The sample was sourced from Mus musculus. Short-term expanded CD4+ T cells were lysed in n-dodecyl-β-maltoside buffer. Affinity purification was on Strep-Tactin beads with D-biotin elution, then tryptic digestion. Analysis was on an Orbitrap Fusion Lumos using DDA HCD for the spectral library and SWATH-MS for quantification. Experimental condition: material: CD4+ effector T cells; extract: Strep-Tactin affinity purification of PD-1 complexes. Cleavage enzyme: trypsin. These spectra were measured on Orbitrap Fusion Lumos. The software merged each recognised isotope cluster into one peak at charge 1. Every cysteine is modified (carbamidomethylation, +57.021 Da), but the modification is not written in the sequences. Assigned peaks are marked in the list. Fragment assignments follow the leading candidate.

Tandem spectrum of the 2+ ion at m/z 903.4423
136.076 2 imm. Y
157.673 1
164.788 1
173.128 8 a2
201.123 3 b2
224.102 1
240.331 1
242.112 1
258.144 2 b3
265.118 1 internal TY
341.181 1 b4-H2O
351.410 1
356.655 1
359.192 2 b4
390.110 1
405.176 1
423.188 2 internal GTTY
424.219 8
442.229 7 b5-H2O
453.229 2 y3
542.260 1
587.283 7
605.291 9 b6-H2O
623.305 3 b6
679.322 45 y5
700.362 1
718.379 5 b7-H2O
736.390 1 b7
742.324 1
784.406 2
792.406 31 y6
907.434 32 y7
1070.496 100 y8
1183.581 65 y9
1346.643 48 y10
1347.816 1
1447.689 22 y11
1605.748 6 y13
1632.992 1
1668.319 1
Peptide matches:
- SLGTTYIYDIPEMFR | 99%
Chemical formula: C83H124N18O25S | Mass error: -0.3 ppm | Matched intensity: 92% | Cleavages seen: 10 of 14 | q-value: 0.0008 | Organism: Mus musculus | Measured neutral mass: 1804.870 Da | Residues whose order the peaks leave open: S1-L2, P11-E12, M13-R15